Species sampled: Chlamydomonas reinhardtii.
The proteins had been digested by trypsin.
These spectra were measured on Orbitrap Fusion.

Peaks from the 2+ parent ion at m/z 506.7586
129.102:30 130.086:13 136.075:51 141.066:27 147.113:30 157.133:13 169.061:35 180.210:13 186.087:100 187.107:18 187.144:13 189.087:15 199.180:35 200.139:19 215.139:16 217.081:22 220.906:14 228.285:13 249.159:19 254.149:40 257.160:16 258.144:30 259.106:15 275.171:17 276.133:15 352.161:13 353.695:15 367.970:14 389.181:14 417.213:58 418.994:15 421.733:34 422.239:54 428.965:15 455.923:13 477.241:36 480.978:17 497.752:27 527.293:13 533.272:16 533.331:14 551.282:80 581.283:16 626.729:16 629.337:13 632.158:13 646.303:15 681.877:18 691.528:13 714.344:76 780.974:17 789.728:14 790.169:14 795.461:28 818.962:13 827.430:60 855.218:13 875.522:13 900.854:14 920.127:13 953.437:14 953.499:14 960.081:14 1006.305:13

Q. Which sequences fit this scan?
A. ANLYEFQK 0.99

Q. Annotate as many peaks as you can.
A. b2 at 186.087; y4 at 551.282; y5 at 714.344; y6 at 827.430; y3 at 422.239; immonium Y at 136.075; b2-NH3 at 169.061; y1-H2O at 129.102; y2-NH3 at 258.144; y1 at 147.113; p-H2O++ at 497.752; y2 at 275.171; y2-H2O at 257.160; y4-H2O at 533.272; y1-NH3 at 130.086

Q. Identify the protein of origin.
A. Protein kinase domain-containing protein (CHLRE_07g337300v5, A0A2K3DKA8), residues 1033 to 1040.

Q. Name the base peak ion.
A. The ion observed at m/z 186.087 is b2. It represents the first 2 residues (AN), charge 1+.

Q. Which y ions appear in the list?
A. y1, y2, y3, y4, y5 and y6.

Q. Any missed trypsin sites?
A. It has none.